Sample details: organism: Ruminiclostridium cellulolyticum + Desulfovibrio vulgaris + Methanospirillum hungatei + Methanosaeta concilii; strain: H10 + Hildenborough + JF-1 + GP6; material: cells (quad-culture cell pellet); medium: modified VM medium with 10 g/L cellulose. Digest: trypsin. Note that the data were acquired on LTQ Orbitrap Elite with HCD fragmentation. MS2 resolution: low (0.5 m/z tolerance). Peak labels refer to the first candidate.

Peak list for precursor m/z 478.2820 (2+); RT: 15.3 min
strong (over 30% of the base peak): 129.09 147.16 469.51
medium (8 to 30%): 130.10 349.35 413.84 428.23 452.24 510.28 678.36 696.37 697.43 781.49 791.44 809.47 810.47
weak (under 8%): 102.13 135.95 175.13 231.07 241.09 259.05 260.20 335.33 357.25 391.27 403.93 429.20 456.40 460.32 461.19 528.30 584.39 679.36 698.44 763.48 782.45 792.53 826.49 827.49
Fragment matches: y1 +K = 147.16 | y2 +L = 260.20 | y4 +PA = 428.23 | y5 +R = 584.39 | y6 +L = 697.43 | y6^2+ = 349.35 | y7 +E = 826.49 | y7^2+ = 413.84 | b2 +EE = 259.05 | b4 +LR = 528.30 | b6 +PA = 696.37 | b7 +L = 809.47 | y1-H2O = 129.09 | b2-H2O = 241.09 | b4-H2O = 510.28 | b6-H2O = 678.36 | b7-H2O = 791.44 | a1 = 102.13 | a2 = 231.07 | a7 = 781.49 | p-H2O^2+ = 469.51 | y6 isotope = 698.44 | b7 isotope = 810.47
Proposed peptide: EELRPALK
Confidence: 99%
Alternative assignments: n/a
Theoretical neutral mass: 954.5498 Da
Precursor error: -0.4 ppm
Cleavages seen: 6 of 7
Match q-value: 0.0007
Protein match: Small ribosomal subunit protein uS9 (rpsI, B8I816)
Protein positions: 92-99
Residues the ladder does not order: P5-A6